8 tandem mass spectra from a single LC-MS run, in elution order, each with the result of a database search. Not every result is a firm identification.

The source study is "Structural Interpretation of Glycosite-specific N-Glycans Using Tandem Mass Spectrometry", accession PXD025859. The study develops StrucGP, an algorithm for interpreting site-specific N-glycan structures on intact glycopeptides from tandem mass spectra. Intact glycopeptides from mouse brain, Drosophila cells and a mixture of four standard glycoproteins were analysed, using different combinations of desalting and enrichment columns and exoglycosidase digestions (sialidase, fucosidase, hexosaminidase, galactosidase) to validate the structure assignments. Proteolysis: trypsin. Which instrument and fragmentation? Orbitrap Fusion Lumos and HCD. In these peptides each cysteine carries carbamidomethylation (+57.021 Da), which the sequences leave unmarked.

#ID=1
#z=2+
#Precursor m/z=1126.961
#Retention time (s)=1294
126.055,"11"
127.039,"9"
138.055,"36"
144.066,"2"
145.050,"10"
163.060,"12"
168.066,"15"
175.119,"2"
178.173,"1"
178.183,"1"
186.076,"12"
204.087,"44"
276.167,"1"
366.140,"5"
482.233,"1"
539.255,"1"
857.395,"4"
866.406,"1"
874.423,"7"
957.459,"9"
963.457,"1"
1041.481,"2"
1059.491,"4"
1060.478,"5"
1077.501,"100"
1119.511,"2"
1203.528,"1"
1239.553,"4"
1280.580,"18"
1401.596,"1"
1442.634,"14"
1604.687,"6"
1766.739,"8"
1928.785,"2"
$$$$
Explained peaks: ox HexNAc fragment (138.06), ox HexNAc fragment (144.07), ox HexNAc-2H2O (168.07), y1 (175.12), ox HexNAc-H2O (186.08), ox HexNAc (204.09), y2 (276.17), ox HexHexNAc (366.14), Y1(2+) (539.26), Y0 (874.42), Y1 (1077.50), Y2 (1280.58), Y3 (1442.63), Y4 (1604.69), Y5 (1766.74)
Leading candidate: NPCNITR with an N-glycan of about 1378 Da, composition not settled
Confidence: 90%
Precursor neutral mass: 2251.907 Da

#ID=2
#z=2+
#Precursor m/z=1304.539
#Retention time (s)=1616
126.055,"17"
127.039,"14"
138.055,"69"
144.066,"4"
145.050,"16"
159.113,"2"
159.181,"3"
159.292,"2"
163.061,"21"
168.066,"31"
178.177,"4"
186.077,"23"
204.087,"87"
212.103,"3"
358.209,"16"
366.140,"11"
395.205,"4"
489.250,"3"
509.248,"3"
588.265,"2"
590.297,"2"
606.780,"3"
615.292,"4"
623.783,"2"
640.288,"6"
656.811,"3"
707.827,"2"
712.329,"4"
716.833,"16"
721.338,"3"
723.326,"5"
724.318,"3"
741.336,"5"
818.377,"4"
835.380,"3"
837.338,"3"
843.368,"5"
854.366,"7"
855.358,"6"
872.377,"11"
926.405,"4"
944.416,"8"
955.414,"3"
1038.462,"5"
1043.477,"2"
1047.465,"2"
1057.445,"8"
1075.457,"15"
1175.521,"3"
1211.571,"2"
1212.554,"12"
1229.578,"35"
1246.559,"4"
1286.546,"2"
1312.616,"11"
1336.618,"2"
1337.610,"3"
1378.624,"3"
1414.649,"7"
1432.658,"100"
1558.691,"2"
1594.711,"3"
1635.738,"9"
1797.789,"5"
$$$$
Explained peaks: ox HexNAc fragment (138.06), ox HexNAc fragment (144.07), a2 (159.11), ox HexNAc-2H2O (168.07), ox HexNAc-H2O (186.08), ox HexNAc (204.09), int. PN (212.10), y3 (358.21), ox HexHexNAc (366.14), b4 (395.21), y4 (489.25), b5 (509.25), y5 (590.30), Y0(2+) (615.29), b6 (640.29), Y1(2+) (716.83), y6 (721.34), b7-18 (723.33), b7 (741.34), Y2(2+) (818.38), y7 (835.38), b8-18 (854.37), b8-17 (855.36), b8 (872.38), y8-17 (955.41), y9 (1043.48), Y0 (1229.58), Y1 (1432.66), Y2 (1635.74), Y3 (1797.79)
Leading candidate: SVAHN(HexNAc2Hex6)MTMPNK
Confidence: 90%
Calculated mass: 2607.0450 Da
Matched intensity: 71%
Precursor neutral mass: 2607.063 Da

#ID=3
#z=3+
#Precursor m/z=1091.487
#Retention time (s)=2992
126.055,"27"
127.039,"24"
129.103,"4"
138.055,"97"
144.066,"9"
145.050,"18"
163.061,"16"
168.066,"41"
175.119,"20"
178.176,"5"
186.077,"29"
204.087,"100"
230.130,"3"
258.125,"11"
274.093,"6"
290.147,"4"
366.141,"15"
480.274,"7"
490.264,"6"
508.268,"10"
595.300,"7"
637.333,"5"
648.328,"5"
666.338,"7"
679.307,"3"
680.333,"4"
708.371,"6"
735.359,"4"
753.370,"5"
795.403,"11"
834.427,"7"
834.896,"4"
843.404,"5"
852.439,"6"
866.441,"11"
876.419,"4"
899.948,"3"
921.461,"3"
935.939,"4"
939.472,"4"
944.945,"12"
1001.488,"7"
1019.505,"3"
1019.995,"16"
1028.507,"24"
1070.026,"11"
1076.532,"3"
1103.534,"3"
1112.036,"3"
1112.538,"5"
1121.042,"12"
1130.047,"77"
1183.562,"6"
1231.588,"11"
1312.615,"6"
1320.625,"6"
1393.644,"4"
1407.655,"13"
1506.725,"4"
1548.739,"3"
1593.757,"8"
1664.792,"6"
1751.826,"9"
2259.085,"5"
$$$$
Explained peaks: ox HexNAc fragment (138.06), ox HexNAc fragment (144.07), ox HexNAc-2H2O (168.07), y1 (175.12), ox HexNAc-H2O (186.08), ox HexNAc (204.09), a2 (230.13), b2 (258.13), y2 (290.15), ox HexHexNAc (366.14), a4 (480.27), y4 (490.26), b4 (508.27), b5 (595.30), y5 (637.33), b6-18 (648.33), b6 (666.34), y6 (708.37), b7-18 (735.36), b7 (753.37), y7 (795.40), b8-18 (834.43), y16-17(2+) (834.90), y16(2+) (843.40), b8 (852.44), y8 (866.44), y17(2+) (899.95), b9-18 (921.46), b9 (939.47), Y0(2+) (1028.51), b10 (1076.53), Y1(2+) (1130.05), Y2(2+) (1231.59), Y3(2+) (1312.62), Y4(2+) (1393.64), y15 (1548.74), Y1 (2259.09)
Leading candidate: WALHSASVSHNASAFTVDR with an N-glycan of about 1216 Da, composition not settled
Confidence: 90%
Precursor neutral mass: 3271.439 Da

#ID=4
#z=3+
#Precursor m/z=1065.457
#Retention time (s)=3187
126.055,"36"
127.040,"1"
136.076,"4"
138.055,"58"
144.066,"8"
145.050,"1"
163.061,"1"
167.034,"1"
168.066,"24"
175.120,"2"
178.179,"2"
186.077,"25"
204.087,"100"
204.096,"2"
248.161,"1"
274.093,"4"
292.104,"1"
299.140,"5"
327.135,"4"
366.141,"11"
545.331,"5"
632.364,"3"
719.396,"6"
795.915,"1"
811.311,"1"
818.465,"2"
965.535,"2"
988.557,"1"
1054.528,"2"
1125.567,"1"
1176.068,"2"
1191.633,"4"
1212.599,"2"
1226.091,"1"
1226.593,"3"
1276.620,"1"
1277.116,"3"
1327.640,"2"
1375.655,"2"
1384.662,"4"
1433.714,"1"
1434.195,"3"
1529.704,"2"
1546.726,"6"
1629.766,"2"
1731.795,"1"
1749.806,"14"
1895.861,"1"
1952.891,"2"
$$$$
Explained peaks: Imm-Y (136.08), ox HexNAc fragment (138.06), ox HexNAc fragment (144.07), ox HexNAc-2H2O (168.07), ox HexNAc-H2O (186.08), ox HexNAc (204.09), y2 (248.16), ox HexHexNAc (366.14), y5 (545.33), y6 (632.36), y7 (719.40), b7-17 (811.31), y8 (818.47), y9 (965.54), y10 (1125.57), y11 (1212.60), y12 (1375.66), Y0 (1546.73), Y1 (1749.81), Y1+Fuc (1895.86), Y2 (1952.89)
Leading candidate: GNYSCFVSSPSITK with an N-glycan of about 1648 Da, composition not settled
Confidence: 90%
Precursor neutral mass: 3193.349 Da

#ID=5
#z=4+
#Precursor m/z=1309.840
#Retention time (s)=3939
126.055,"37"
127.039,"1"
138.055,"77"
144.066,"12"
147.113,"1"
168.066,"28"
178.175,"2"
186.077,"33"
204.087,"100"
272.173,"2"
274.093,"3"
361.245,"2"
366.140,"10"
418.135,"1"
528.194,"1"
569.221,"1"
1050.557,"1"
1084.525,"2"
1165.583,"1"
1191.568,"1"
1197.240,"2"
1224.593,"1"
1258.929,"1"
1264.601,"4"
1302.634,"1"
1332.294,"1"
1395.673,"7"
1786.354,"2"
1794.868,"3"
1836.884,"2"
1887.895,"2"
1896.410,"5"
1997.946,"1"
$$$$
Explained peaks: no assignments
Leading candidate: unknown
Precursor neutral mass: 5235.331 Da

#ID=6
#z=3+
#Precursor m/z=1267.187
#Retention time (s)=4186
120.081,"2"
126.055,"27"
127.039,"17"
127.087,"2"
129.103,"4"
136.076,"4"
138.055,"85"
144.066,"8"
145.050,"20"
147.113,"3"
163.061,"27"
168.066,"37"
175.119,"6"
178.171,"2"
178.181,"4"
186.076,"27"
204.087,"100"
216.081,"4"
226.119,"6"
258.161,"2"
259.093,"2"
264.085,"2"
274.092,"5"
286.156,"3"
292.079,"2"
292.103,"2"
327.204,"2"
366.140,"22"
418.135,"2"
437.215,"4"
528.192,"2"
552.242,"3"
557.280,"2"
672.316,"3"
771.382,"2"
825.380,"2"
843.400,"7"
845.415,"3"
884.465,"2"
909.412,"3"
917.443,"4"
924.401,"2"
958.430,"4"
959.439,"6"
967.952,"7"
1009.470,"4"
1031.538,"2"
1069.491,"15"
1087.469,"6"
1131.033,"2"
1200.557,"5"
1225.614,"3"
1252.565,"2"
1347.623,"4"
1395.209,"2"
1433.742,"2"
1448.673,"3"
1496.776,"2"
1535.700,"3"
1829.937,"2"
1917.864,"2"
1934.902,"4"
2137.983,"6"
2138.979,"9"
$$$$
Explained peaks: Imm-F (120.08), Imm-Y (136.08), ox HexNAc fragment (138.06), ox HexNAc fragment (144.07), ox HexNAc-2H2O (168.07), y1 (175.12), ox HexNAc-H2O (186.08), ox HexNAc (204.09), a2 (258.16), b2 (286.16), ox HexHexNAc (366.14), y3 (437.22), ox Hex2HexNAc (528.19), y4 (552.24), y13(2+) (825.38), y6 (843.40), y14-18(2+) (909.41), y7 (958.43), Y0(2+) (967.95), Y1(2+) (1069.49), y8 (1087.47), y9 (1200.56), y10 (1347.62), y11 (1448.67), y12 (1535.70), Y0 (1934.90), Y1 (2137.98), Y1 iso1 (2138.98)
Leading candidate: VWNSTFIEDYKDFDR carrying about 1865 Da of N-glycan of unsettled composition
Confidence: 90%
Precursor neutral mass: 3798.539 Da

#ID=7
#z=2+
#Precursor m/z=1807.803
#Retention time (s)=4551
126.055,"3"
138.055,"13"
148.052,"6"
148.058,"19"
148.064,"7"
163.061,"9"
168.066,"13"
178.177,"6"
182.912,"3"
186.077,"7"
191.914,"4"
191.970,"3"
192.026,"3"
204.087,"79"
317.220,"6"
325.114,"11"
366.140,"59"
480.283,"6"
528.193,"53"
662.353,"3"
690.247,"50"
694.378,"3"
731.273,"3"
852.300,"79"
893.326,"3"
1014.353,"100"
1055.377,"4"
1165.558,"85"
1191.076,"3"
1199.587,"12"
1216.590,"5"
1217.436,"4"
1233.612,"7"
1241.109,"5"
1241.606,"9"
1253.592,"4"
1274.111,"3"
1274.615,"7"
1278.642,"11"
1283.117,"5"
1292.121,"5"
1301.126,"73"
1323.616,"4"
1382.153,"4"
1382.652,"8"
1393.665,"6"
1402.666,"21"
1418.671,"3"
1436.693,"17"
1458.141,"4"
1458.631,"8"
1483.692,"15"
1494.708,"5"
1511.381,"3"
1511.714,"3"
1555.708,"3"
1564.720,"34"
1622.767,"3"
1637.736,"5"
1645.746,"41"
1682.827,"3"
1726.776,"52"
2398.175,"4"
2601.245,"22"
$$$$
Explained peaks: ox HexNAc fragment (138.06), ox HexNAc-2H2O (168.07), ox HexNAc-H2O (186.08), ox HexNAc (204.09), y3 (317.22), ox HexHexNAc (366.14), y4 (480.28), ox Hex2HexNAc (528.19), b6 (662.35), y6 (694.38), y10 (1165.56), Y0(2+) (1199.59), b11-17 (1216.59), b11 (1233.61), y11 (1278.64), Y1(2+) (1301.13), y12 (1393.67), Y2(2+) (1402.67), Y3(2+) (1483.69), y13 (1494.71), Y4(2+) (1564.72), y14 (1622.77), Y5(2+) (1645.75), Y0 (2398.18), Y1 (2601.25)
Leading candidate: ATQLFTN(HexNAc2Hex5)QTDIPNMEDVYAVK
Confidence: 90%
Calculated mass: 3613.5751 Da
Matched intensity: 55%
Precursor neutral mass: 3613.591 Da

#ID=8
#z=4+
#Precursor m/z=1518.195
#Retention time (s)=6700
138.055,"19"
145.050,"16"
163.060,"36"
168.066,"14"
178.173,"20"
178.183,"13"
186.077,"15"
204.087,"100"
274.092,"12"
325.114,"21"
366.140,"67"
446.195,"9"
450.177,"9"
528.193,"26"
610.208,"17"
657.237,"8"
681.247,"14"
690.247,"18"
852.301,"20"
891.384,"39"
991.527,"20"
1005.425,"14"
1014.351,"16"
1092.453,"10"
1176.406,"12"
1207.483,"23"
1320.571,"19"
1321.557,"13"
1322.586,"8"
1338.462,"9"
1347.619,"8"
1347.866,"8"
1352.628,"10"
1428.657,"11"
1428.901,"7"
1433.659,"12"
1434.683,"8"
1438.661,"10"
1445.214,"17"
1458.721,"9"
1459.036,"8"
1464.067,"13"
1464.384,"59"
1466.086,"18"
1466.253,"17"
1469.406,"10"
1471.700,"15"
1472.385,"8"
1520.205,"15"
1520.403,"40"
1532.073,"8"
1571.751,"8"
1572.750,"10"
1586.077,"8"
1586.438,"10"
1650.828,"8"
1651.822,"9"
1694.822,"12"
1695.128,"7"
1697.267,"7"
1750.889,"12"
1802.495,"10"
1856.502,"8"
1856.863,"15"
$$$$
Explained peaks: no assignments
Leading candidate: not identified
Precursor neutral mass: 6068.751 Da